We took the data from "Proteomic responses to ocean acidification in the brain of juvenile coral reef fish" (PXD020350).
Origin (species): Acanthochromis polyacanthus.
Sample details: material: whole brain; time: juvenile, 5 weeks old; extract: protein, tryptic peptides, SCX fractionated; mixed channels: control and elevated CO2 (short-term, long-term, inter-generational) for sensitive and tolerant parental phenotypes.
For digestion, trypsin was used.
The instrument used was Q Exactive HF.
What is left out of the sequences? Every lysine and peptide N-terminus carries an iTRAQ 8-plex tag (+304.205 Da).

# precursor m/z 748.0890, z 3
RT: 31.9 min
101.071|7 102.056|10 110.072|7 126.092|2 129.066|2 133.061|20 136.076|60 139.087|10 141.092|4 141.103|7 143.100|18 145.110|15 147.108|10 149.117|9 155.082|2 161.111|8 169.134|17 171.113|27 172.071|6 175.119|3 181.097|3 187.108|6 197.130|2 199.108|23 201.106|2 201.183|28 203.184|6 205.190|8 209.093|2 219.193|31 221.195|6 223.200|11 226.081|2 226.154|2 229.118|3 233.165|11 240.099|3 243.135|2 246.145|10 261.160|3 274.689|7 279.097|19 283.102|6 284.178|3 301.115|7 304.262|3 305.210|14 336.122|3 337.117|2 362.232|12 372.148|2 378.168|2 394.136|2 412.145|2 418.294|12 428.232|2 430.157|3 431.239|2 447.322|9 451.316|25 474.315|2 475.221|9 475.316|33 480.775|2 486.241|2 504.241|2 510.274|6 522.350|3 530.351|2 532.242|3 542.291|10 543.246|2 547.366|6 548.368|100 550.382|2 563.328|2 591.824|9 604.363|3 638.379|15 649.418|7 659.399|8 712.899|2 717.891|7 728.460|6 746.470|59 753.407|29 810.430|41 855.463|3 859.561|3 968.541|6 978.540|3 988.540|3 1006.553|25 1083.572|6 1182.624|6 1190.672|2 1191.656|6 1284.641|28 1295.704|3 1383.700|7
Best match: GIYDGPVYDVIPTPK [99%]
Chemical formula: C91[13C]14H164N22[15N]2O29
Monoisotopic mass: 2241.2506 Da
Precursor error: -2.4 ppm
Matched intensity: 59%
Bonds covered: 12 of 14
Neutral mass: 2241.245 Da
Assigned peaks:
m/z 136.076: imm. Y
m/z 155.082: int. GP
m/z 169.134: int. PV-28
m/z 171.113: int. PT-28
m/z 181.097: int. PT-18
m/z 197.130: int. PV
m/z 199.108: int. PT
m/z 274.689: y2^2+
m/z 279.097: int. YD
m/z 305.210: whole tag
m/z 362.232: b1
m/z 378.168: int. VYD
m/z 447.322: a2
m/z 451.316: y1
m/z 475.221: int. PVYD
m/z 475.316: b2
m/z 548.368: y2
m/z 638.379: b3
m/z 649.418: y3
m/z 659.399: y9-18^2+
m/z 728.460: y4-18
m/z 746.470: y4
m/z 753.407: b4
m/z 810.430: b5
m/z 859.561: y5
m/z 988.540: b7-18
m/z 1006.553: b7
m/z 1284.641: b9
m/z 1383.700: b10